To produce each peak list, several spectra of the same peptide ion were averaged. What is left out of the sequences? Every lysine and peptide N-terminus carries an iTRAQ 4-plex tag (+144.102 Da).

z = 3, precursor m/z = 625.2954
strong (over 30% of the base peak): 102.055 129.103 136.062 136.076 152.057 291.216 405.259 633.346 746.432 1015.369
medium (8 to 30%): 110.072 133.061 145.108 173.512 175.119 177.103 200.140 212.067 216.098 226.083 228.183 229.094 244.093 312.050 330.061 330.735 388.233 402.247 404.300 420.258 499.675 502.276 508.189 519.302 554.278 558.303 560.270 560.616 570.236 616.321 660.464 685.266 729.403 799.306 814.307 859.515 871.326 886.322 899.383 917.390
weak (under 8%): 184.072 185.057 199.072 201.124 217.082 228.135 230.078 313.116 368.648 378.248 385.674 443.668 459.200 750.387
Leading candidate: MSS[Phospho]QNNEIINNNK (confidence 60%); alternatively MS[Phospho]SQNNEIINNNK (confidence 40%)
Ions assigned, assuming the first: 291.216 is y1; 405.259 is y2; 519.302 is y3; 633.346 is y4; 746.432 is y5; 859.515 is y6; 886.322 is b6; 1015.369 is b7; 388.233 is y2-NH3; 502.276 is y3-NH3; 616.321 is y4-NH3; 729.403 is y5-NH3; 917.390 is b7-H3PO4; 102.055 is E immonium; 145.108 is tag ion

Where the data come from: The biological material was derived from Plasmodium falciparum. Which fragmentation method? HCD.